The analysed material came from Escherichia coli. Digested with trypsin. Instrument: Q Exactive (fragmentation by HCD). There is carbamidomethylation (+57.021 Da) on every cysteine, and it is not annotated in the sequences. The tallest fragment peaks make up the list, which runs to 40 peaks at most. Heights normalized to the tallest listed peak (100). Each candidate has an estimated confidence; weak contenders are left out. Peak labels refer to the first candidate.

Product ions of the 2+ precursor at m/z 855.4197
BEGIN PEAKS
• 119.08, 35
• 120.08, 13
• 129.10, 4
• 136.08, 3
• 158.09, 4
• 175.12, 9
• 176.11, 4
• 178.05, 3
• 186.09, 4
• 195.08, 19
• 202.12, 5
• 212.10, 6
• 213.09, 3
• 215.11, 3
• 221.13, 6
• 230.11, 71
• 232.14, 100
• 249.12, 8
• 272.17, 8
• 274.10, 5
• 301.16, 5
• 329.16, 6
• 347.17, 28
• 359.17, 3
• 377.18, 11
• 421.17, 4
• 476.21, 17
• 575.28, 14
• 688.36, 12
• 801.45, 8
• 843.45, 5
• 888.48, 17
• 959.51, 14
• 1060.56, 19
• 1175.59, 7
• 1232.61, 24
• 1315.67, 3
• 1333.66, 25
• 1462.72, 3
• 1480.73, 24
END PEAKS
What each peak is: 175.12: y1+, 232.14: y2+, 347.17: y3+, 476.21: y4+, 575.28: y5+, 688.36: y6+, 801.45: y7+, 888.48: y8+, 959.51: y9+, 1060.56: y10+, 1175.59: y11+, 1232.61: y12+, 1333.66: y13+, 1480.73: y14+, 230.11: b2+, 377.18: b3+, 158.09: y1-NH3+, 215.11: y2-NH3+, 329.16: y3-H2O+, 1462.72: y14-H2O+, 212.10: b2-H2O+, 213.09: b2-NH3+, 359.17: b3-H2O+, 202.12: a2+, 221.13: FT-CO internal, 249.12: FT internal, 274.10: TGD internal, 421.17: FTGD internal, 120.08: immonium F
Call: TQFTGDTASLLVEN[+0.9840]GR
Probability: 99%
Formula: C72H116N20O28; Error: -1.1 ppm; Explained intensity: 84%; Bond coverage: 14 of 15; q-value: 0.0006; Residues the ladder does not order: T1-Q2